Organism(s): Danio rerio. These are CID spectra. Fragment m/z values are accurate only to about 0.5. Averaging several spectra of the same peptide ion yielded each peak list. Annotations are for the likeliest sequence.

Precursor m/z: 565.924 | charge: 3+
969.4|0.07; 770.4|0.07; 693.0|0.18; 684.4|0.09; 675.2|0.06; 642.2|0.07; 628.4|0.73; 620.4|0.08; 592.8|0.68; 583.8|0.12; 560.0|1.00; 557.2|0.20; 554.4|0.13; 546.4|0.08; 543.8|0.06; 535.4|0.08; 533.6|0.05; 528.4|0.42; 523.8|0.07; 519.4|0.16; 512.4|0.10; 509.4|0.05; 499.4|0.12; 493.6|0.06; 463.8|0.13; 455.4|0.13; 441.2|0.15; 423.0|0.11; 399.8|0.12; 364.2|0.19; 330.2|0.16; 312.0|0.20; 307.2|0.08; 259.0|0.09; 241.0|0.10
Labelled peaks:
precursor-H2O+++ 560.0
y11++ 628.4
y10++ or b11++ 592.8
y9++ 528.4
b3+ 312.0
y6++ 364.2
y12++ 693.0
y9-H2O++ 519.4
b4+ 441.2
y8++ 463.8
y7++ 399.8
b11-H2O++ or y10-H2O++ 583.8
y4+ 512.4
y5++ 307.2
b9+ 969.4
b7+ 770.4
ID: Q(pyro)AEEAEEQANTHLSR
Probability: 99%
Could also be: n/a
Modified residues: cyclisation to pyroglutamate on Q1
Chemical formula: C68H106N22O29
Calculated mass: 1694.7496 Da
Bonds covered: 8 of 14